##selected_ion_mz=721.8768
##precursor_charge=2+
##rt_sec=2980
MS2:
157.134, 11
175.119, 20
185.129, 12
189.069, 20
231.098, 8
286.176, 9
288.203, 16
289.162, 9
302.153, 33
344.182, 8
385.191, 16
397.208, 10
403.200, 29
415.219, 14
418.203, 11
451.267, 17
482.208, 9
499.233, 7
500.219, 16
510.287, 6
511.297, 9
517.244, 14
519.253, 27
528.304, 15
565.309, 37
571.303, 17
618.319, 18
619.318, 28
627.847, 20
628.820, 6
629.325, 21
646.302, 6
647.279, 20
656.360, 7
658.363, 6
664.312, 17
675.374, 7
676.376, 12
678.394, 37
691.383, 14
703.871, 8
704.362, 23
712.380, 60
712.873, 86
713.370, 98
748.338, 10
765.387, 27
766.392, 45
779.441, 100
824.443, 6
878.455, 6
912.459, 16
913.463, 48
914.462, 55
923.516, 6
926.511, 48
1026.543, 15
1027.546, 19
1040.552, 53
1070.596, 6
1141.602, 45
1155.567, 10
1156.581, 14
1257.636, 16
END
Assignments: y1 +R = 175.119, y2 +L = 288.203, y3 +Y = 451.267, y4 +N = 565.309, y5 +L = 678.394, y6 +T = 779.441, y7 +F = 926.511, y8 +N = 1040.552, y9 +T = 1141.602, y9++ = 571.303, y10++ +L = 627.847, y11++ +G = 656.360, b2 +MG = 189.069, b3 +L = 302.153, b4 +T = 403.200, b5 +N = 517.244, b6 +F = 664.312, b4-H2O = 385.191, b5-H2O = 499.233, b5-NH3 = 500.219, b6-H2O = 646.302, b7-NH3 = 748.338, precursor-H2O++ = 712.873, precursor-NH3++ = 713.370
Matches: {"MGLTNFTLNYLR": "confident"}
Mods: none; Theoretical neutral mass: 1441.7388 Da; Precursor error: +0.2 ppm; Explained intensity: 53%; Bond coverage: 11 of 11; Observed mass: 1441.739 Da
Likely co-fragmented peptide: ALTELFFVTENR (2+), giving b2 = 185.129, b3 = 286.176, y2 = 289.162, b4 = 415.219, y3 = 418.203, y4 = 519.253, b5 = 528.304, y5 = 618.319, b6 = 675.374, y6 = 765.387, y7 = 912.459

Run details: Experimental condition: run type: standard. Fragmentation: HCD. Origin: chemical peptide synthesis.